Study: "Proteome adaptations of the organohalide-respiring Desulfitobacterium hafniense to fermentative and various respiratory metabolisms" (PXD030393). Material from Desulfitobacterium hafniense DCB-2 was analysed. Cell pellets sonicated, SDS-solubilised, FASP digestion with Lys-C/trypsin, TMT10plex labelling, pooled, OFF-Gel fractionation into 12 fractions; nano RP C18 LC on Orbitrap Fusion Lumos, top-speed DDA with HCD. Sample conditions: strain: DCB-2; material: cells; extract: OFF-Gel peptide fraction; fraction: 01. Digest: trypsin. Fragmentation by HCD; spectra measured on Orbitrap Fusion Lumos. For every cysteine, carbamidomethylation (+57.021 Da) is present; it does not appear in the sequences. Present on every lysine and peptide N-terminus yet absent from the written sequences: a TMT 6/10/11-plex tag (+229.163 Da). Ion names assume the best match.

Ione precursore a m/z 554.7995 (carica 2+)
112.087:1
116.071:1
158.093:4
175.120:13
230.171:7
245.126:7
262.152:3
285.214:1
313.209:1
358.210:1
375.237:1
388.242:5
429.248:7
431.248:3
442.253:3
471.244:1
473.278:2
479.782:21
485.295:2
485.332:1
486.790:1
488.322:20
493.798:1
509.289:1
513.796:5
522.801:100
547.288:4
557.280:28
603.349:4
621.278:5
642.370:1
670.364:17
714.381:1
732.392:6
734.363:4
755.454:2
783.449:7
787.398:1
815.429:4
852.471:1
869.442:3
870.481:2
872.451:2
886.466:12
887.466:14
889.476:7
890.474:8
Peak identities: 175.12 is y1, 262.15 is y2, 375.24 is y3, 488.32 is y4, 603.35 is y5, 732.39 is y6, 621.28 is b3, 734.36 is b4, 158.09 is y1-17, 245.13 is y2-17, 358.21 is y3-17, 714.38 is y6-18, 442.25 is b2-64, 557.28 is b3-64, 670.36 is b4-64, 783.45 is b5-64, 870.48 is b6-64, 522.80 is parent-64^2, 471.24 is int. EDLI, 112.09 is Imm-R-17, 230.17 is whole tag
Suggested sequence: M[+15.9949]EDLISR
P(correct): 99%
Molecular formula: C43[13C]4H82N11[15N]O16S | Calculated monoisotopic mass: 1107.5797 Da | Source protein: CBS domain containing protein (Dhaf_3340, B8G2K8) | Residues: 93-99 | Taxon: Desulfitobacterium hafniense | Neutral mass: 1107.584 Da